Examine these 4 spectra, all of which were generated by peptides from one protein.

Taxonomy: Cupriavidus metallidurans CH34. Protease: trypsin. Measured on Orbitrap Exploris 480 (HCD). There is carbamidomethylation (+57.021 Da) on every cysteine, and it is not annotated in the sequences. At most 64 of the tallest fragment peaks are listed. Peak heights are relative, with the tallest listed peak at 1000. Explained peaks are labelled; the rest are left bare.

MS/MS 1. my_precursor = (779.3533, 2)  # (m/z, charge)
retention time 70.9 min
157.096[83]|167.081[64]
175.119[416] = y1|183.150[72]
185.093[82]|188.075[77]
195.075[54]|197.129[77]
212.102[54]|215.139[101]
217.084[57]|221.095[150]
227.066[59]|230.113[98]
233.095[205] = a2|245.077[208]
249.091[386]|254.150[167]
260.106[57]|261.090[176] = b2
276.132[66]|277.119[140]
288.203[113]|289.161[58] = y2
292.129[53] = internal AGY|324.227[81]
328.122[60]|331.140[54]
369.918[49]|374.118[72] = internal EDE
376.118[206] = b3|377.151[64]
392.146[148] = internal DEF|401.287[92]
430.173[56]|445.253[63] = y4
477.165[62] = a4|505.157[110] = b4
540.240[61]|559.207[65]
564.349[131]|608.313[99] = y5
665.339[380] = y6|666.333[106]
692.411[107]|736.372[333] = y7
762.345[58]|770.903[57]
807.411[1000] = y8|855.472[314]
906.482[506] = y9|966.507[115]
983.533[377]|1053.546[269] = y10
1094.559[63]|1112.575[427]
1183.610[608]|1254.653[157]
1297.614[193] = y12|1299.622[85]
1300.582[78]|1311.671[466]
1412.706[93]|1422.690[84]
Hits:
- MEDEFVAAGYGVNR [0.99]

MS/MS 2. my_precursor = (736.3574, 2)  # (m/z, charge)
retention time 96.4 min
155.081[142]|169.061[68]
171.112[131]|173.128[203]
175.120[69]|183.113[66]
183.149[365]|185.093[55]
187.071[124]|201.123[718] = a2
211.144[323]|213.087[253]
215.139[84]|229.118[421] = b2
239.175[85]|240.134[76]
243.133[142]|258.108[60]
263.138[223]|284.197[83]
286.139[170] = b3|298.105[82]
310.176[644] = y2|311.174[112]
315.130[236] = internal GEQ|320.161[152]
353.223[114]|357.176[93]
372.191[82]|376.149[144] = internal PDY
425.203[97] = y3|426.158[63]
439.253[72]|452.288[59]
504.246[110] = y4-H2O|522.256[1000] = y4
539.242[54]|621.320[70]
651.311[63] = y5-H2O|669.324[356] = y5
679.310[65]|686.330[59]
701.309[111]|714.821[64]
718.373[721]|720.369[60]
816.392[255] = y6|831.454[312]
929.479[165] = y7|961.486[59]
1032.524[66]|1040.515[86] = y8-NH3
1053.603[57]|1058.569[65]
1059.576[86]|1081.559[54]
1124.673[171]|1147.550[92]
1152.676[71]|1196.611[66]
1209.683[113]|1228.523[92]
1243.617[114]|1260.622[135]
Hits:
- VEGEQLFFPDYK [0.99]

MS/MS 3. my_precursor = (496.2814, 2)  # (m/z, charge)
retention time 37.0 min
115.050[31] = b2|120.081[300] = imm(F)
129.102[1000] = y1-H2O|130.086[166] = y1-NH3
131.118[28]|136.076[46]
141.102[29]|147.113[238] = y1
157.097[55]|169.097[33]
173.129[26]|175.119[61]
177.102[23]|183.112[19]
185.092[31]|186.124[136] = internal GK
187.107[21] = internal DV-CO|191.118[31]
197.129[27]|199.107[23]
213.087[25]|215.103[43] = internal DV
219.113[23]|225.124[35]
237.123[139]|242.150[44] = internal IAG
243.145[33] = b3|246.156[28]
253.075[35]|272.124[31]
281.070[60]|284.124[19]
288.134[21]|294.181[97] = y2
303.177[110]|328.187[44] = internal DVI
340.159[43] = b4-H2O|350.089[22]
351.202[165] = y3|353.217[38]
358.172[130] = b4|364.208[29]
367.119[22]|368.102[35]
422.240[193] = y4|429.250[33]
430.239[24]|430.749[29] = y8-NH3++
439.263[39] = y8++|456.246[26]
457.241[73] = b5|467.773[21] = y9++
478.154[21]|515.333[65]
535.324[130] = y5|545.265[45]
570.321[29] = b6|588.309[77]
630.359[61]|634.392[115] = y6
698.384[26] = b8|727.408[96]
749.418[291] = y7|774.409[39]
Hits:
- GGKDVIAGFK [0.99]

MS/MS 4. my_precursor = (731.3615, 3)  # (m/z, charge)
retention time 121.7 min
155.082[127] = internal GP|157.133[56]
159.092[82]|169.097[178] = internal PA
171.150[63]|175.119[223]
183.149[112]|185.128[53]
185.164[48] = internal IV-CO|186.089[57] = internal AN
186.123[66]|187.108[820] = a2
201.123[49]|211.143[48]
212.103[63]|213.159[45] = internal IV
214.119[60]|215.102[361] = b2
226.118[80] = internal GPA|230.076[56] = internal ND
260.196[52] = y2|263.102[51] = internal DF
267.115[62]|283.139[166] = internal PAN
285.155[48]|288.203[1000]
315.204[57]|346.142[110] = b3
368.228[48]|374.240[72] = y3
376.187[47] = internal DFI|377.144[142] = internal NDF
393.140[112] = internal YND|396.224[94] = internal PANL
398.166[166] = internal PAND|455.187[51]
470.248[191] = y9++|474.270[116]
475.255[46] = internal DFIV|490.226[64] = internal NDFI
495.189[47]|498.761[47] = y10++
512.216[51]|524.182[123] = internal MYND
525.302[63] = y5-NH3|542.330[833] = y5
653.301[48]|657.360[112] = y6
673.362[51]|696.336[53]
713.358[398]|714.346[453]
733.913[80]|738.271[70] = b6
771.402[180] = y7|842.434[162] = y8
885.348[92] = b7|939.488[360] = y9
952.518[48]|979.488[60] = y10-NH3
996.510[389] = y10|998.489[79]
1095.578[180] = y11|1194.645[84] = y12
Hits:
- DVMYNDFIVVGPANDPANLK [0.99]

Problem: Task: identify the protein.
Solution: ABC-type tungstate transport system, permease component (Rmet_0895, Q1LPZ5).

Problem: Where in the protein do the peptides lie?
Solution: MEDEFVAAGYGVNR (98-111), DVMYNDFIVVGPANDPANLK (113-132), GGKDVIAGFK (133-142), VEGEQLFFPDYK (271-282).

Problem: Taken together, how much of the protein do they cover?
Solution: 20% of the protein: 56 of 284 residues.